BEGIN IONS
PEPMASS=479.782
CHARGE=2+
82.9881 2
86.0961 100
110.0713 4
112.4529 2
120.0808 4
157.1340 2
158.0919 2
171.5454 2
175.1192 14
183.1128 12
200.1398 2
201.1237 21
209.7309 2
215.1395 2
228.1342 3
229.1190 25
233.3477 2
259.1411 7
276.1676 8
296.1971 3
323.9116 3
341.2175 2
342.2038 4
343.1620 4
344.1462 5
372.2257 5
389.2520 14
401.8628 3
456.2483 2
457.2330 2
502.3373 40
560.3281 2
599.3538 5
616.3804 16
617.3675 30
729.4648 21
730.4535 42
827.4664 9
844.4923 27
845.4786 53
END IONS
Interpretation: IDLN(+0.98)LLTR, probability 99%
Molecular formula: C42H75N11O14
Calculated monoisotopic mass: 957.5495 Da
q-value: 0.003
Taxon: Homo sapiens
Precursor neutral mass: 957.549 Da
Stretches of unproven order: none
Interpreted peaks: 86.0961 is imm(L/I); 158.0919 is y(1)-NH3; 175.1192 is y(1); 201.1237 is a(2); 215.1395 is internal LT; 229.1190 is b(2); 259.1411 is y(2)-NH3; 276.1676 is y(2); 342.2038 is b(3); 344.1462 is internal DLN(+0.98); 372.2257 is y(3)-NH3; 389.2520 is y(3); 457.2330 is b(4); 502.3373 is y(4); 599.3538 is y(5)-H2O; 617.3675 is y(5); 730.4535 is y(6); 827.4664 is y(7)-H2O; 845.4786 is y(7)

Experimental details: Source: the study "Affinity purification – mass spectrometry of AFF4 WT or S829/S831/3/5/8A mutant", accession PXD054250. Source species: Homo sapiens. Recorded for this sample: strain: HEK293T; material: cells; treatment: insulin; dose: 100 nM; time: 30 min; extract: anti-FLAG immunoprecipitation. Proteolysis was carried out with trypsin. Instrument used: Orbitrap Fusion Lumos. Fragment peaks have been charge-reduced to 1+ wherever their charge could be determined.